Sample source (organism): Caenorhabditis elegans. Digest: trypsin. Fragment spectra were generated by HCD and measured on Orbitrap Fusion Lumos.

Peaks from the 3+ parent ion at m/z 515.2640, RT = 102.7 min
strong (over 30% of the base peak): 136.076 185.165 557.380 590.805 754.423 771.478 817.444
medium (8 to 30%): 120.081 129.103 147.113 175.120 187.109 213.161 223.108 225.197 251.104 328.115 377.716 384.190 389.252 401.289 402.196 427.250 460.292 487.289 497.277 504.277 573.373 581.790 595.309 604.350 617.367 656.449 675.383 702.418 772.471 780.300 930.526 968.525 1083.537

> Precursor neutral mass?
M = (m/z − 1.00728) × 3 = 1542.770 Da.

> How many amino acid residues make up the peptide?
The peptide is 13 residues long.

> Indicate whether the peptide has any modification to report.
The answer is no.

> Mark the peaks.
175.120: y1 +R
389.252: y3 +TI
504.277: y4 +D
617.367: y5 +L
754.423: y6 +H
377.716: y6 2+
427.250: y7 2+ +V
968.525: y8 +D
590.805: y10 2+ +PD
251.104: b2 +YS
223.108: a2
328.115: internal-PDD
136.076: Imm-Y

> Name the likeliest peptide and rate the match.
YSIPDDVHLDTIR
P(correct): 0.99

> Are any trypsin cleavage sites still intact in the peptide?
No.

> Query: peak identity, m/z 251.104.
m/z 251.104 is identified as b2, representing the first 2 residues (YS), charge 1+.

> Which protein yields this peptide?
SHSP domain-containing protein (CELE_ZK1128.7, G5EF99), residues 151 to 163.